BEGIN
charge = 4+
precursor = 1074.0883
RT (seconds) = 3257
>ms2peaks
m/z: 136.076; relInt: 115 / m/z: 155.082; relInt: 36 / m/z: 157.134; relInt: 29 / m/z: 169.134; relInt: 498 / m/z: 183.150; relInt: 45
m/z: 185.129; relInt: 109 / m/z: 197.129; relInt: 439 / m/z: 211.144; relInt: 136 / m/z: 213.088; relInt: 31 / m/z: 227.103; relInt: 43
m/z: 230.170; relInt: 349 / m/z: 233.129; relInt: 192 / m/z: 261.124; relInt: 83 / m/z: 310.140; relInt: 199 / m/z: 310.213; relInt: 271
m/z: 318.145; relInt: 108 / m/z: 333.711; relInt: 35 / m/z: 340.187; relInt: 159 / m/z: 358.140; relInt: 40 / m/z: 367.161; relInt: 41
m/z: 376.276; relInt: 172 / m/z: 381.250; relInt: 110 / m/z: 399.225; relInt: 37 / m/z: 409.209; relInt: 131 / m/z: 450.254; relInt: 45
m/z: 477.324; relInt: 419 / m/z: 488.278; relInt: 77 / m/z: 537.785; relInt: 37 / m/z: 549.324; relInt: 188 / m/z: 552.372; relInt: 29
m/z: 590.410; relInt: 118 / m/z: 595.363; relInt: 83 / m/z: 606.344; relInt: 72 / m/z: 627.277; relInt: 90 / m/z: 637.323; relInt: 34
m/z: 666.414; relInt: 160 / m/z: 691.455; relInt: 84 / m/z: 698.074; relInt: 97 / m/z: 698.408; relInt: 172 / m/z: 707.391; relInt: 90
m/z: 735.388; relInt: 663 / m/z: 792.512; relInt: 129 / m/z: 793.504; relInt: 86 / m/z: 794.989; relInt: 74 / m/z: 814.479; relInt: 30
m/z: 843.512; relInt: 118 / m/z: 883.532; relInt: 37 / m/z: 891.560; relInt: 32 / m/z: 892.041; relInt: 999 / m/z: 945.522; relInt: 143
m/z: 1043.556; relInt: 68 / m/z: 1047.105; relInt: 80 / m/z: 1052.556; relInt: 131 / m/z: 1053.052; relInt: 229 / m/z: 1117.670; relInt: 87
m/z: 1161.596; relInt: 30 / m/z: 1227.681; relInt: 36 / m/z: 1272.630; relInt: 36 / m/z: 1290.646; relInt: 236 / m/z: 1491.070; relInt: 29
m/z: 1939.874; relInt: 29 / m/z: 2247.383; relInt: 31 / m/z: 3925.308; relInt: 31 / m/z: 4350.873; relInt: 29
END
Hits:
- [TMT6plex]-YGVGEPLESEPVLAVDPYGPPDPPK[TMT6plex]NPEVTTITK[TMT6plex] | near certain
PTMs: a TMT 6/10/11-plex tag on the N-terminus, a TMT 6/10/11-plex tag on K25 and a TMT 6/10/11-plex tag on K34; Elemental formula: C188[13C]12H313N40[15N]3O60; Mass error: +3.8 ppm; Measured neutral mass: 4292.324 Da; Order not fixed by the main ion series: Y1-G2, P6-L7, E8-S9, P11-G19, P20-D22, K25-N26, P27-E28
Peak assignments:
* 376.276 = y1
* 477.324 = y2
* 590.410 = y3
* 691.455 = y4
* 792.512 = y5
* 891.560 = y6
* 1117.670 = y8
* 794.989 = y10++
* 843.512 = y11++
* 892.041 = y12++
* 698.074 = y15+++
* 450.254 = b2
* 549.324 = b3
* 606.344 = b4
* 735.388 = b5
* 945.522 = b7
* 1161.596 = b9
* 1290.646 = b10
* 883.532 = y12-NH3++
* 1272.630 = b10-H2O
* 707.391 = a5
* 155.082 = int GP
* 157.134 = int LA-CO
* 169.134 = int PV-CO
* 183.150 = int PL-CO
* 185.129 = int LA
* 197.129 = int PV
* 211.144 = int PL
* 213.088 = int DP
* 227.103 = int EP
* 233.129 = int PY-CO
* 261.124 = int PY
* 310.140 = int PPD
* 310.213 = int PVL
* 318.145 = int PYG
* 340.187 = int EPL
* 367.161 = int GPPD
* 381.250 = int PVLA
* 399.225 = int LAVD
* 552.372 = int PPK[TMT6plex]
* 627.277 = int PYGPPD
* 666.414 = int PPK[TMT6plex]N
* 698.408 = int K[TMT6plex]NPE
* 136.076 = imm. Y
* 230.170 = tag ion

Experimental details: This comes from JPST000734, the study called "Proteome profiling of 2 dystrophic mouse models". The sample was sourced from Mus musculus. Sample conditions: strain: C57BL/6 background; material: tibialis anterior muscle; health: mixed: healthy and Duchenne muscular dystrophy models; time: 80 weeks of age; multiplexed genotypes: wild type, mdx, mdx52 (3 mice each); fraction: IEF fraction 72. The digesting enzyme was trypsin. Instrument: Q Exactive (fragmentation by HCD).